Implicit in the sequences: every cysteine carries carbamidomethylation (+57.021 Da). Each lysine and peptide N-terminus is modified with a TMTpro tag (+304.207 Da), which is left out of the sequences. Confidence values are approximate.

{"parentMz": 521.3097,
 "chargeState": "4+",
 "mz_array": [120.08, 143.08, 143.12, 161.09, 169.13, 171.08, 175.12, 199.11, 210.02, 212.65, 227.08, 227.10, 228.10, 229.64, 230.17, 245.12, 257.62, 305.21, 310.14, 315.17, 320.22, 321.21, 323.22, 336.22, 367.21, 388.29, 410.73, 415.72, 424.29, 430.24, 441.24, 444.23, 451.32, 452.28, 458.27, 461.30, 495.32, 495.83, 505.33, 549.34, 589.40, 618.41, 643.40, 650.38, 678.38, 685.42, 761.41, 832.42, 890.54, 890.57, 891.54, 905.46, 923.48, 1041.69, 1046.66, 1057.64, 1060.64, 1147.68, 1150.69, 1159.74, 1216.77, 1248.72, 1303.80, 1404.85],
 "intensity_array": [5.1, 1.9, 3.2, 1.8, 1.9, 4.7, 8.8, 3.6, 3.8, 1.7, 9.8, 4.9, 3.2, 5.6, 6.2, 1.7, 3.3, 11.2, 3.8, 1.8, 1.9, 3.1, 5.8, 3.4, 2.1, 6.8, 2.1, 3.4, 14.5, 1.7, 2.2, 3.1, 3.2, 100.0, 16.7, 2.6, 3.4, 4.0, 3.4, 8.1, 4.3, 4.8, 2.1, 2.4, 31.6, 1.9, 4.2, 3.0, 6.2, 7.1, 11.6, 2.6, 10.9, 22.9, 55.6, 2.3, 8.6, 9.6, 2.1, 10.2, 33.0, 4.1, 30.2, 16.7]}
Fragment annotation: 175.12 (y1 +R) | 458.27 (y4 +PVS) | 229.64 (y4++) | 890.57 (y5 +K) | 495.32 (y6++ +V) | 1046.66 (y7 +G) | 1159.74 (y8 +I) | 1216.77 (y9 +G) | 1303.80 (y10 +S) | 1404.85 (y11 +T) | 452.28 (b1 +F) | 549.34 (b2 +P) | 678.38 (b3 +E) | 923.48 (b6 +TSG) | 245.12 (y2-NH3) | 441.24 (y4-NH3) | 643.40 (y10-H2O++) | 761.41 (b4-H2O) | 905.46 (b6-H2O) | 424.29 (a1) | 650.38 (a3) | 199.11 (int. PE-CO) | 227.10 (int. PE) | 315.17 (int. SGIG) | 589.40 (int. GVK) | 120.08 (Imm-F) | 305.21 (tag ion) | 495.83 (y6++ M+1)
Best hit: FPETSGIGVKPVSR
Certainty: 99%
Chemical formula: C82[13C]14H158N20[15N]4O26

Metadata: Enzymatic digestion was performed using trypsin. Spectra were acquired on Orbitrap Exploris 480. Fragment m/z values are singly charged equivalents where a charge could be assigned, and as recorded otherwise.